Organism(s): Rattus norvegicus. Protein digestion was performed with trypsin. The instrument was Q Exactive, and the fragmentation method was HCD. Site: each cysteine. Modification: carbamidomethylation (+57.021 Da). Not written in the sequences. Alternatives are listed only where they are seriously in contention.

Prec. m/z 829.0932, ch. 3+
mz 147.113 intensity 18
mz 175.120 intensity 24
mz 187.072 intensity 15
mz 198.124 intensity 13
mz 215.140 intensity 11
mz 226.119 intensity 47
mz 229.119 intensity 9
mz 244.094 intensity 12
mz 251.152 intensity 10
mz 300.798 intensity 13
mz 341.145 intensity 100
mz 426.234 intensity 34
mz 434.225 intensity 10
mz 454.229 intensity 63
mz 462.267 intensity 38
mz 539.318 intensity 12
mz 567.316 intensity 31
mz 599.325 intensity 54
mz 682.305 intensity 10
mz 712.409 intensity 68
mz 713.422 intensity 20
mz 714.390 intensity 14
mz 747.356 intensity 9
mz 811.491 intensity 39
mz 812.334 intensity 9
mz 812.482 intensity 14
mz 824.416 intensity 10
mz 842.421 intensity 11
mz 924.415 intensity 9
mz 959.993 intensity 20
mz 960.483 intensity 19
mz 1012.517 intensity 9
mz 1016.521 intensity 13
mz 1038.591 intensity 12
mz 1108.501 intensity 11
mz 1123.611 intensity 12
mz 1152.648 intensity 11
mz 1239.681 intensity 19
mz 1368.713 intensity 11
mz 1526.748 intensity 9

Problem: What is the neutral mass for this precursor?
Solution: 2484.258 Da = 3 × (m/z − 1.00728).

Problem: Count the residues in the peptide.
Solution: 23 residues long.

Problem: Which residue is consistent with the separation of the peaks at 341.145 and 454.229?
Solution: A difference of 113.084 is observed; it matches leucine or isoleucine (L/I), residue mass 113.084.

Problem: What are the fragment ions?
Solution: y1+ at 175.120, a2+ at 198.124, b2+ at 226.119, DI internal at 229.119, QD internal at 244.094, IH internal at 251.152, b3+ at 341.145, a4+ at 426.234, b4+ at 454.229, y4+ at 462.267, a5+ at 539.318, b5+ at 567.316, y5+ at 599.325, y6+ at 712.409, b6+ at 714.390, y7+ at 811.491, y18++ at 959.993, b19++ at 1012.517, b10+ at 1016.521, y9+ at 1038.591, y10+ at 1152.648, y11+ at 1239.681, y12+ at 1368.713

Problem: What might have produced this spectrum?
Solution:
1. PQDIIFTSGGTESNNLVIHSTVR (99%)

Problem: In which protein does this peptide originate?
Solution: Selenocysteine lyase (Scly, Q68FT9), residues 78 to 100.

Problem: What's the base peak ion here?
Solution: That peak, m/z 341.145, is b3+: the first 3 residues (PQD), charge 1+.

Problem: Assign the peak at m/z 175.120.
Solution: The peak at m/z 175.120 is y1+: the last residue (R), charge 1+.

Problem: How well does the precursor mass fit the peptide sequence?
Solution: theoretical_mz=829.0942; error=-1.2 ppm.